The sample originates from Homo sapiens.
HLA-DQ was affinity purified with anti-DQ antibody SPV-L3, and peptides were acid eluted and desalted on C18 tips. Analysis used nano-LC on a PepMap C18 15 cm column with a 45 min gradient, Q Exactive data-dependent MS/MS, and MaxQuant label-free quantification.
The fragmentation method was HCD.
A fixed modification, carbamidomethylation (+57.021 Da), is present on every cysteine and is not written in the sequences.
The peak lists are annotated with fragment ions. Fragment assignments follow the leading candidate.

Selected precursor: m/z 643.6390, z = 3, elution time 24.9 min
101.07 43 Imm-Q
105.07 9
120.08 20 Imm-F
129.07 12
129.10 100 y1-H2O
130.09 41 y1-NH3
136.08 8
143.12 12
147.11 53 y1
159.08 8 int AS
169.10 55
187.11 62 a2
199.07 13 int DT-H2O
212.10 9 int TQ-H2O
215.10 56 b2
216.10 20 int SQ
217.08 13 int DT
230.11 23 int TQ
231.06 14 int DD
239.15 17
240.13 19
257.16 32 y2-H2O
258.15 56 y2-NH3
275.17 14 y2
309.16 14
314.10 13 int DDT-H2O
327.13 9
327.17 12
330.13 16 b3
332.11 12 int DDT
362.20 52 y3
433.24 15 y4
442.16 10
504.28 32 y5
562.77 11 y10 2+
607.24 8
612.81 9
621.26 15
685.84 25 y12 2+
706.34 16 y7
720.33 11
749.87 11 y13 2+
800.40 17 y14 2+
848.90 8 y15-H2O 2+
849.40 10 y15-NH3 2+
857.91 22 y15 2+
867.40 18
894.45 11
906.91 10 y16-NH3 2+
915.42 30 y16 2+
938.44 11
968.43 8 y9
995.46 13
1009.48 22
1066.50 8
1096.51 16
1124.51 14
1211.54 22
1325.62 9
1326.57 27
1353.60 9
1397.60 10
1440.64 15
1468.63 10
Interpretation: VDDTQFVRFDSDAASQK [99%]
Formula: C82H125N23O31 | Cleavages seen: 13 of 16 | Measured neutral mass: 1927.895 Da